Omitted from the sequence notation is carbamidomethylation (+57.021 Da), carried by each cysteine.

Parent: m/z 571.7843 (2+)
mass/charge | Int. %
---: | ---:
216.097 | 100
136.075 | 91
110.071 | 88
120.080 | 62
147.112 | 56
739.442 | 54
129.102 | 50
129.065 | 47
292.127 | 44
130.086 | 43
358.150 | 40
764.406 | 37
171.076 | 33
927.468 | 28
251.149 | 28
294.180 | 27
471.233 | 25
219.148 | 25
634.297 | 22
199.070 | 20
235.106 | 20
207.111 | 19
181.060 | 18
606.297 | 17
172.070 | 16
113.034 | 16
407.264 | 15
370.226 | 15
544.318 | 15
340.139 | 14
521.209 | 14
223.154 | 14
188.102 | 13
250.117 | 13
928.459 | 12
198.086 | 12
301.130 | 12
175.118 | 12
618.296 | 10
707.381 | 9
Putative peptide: TNYGYHLFK, confident
Modifications: none; Formula: C55H75N13O14; Mass error: -1.4 ppm; Explained intensity: 66%; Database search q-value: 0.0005
What each peak is: y1 +K (147.112), y2 +F (294.180), y3 +L (407.264), y4 +H (544.318), y5 +Y (707.381), y6 +G (764.406), y7 +Y (927.468), b2 +TN (216.097), y1-H2O (129.102), y1-NH3 (130.086), b2-H2O (198.086), b2-NH3 (199.070), a2 (188.102), int. HL-CO (223.154), int. HL (251.149), int. YH (301.130), int. GYH (358.150), int. GYHL (471.233), int. YGYH (521.209), immonium H (110.071), immonium F (120.080), immonium Y (136.075)

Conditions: The protein sample was treated with trypsin for digestion. MS/MS on Q Exactive, fragmentation by HCD.